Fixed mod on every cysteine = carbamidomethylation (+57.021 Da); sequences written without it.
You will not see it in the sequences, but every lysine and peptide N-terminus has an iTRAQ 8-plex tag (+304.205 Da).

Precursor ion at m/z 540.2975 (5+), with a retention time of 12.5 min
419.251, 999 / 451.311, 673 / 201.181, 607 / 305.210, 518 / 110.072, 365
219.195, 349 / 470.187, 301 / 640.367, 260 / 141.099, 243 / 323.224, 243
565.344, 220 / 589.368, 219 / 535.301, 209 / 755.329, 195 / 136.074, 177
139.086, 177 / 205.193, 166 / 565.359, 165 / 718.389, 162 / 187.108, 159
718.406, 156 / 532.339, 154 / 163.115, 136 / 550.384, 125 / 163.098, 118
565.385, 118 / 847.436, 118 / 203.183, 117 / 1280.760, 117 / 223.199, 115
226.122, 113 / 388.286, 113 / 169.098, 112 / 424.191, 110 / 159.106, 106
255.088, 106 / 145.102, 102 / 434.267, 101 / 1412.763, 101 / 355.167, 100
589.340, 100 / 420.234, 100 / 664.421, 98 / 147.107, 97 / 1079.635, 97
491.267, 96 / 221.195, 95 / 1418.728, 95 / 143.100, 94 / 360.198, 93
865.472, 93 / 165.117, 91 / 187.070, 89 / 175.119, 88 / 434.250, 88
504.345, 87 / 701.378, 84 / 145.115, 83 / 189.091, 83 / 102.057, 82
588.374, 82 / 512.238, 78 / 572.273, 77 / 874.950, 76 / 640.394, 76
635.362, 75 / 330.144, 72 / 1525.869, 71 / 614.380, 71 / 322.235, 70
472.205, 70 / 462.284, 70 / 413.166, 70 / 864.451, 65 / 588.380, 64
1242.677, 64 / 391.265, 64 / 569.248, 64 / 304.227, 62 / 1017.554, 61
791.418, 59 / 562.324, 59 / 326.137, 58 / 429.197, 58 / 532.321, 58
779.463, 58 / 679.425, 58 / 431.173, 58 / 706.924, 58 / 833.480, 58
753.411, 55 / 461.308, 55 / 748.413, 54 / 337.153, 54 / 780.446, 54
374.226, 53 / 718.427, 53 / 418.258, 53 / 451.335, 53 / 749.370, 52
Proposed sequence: NLGEEKPAGEDVADVNK, probability 0.99
Modified residues: only the fixed ones | Elemental formula: C95[13C]21H193N30[15N]3O39 | Calculated mass: 2696.4749 Da | Precursor error: -8.8 ppm | Matched intensity: 33% | Order taken from the database: P7-D11, V12-A13
Peak assignments: 305.21 = intact tag; 391.27 = a1; 419.25 = b1; 429.20 = internal LGEE; 451.31 = y1; 470.19 = internal PAGED; 504.35 = a2; 532.34 = b2; 565.36 = y2; 569.25 = internal PAGEDV; 589.37 = b3; 640.37 = b6^2; 664.42 = y3; 701.38 = b4-17; 718.41 = b4; 779.46 = y4; 833.48 = y5-17; 847.44 = b5; 874.95 = b11^2; 1017.55 = b14^2; 1418.73 = y11

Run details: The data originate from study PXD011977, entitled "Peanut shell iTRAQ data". This one is from Arachis hypogaea. Conditions of this sample: run type: fraction series; material: shell; extract: high-pH reversed-phase peptide fraction; itraq channels: mixed treatment conditions. Cleavage enzyme: trypsin. The spectra were recorded on TripleTOF 5600.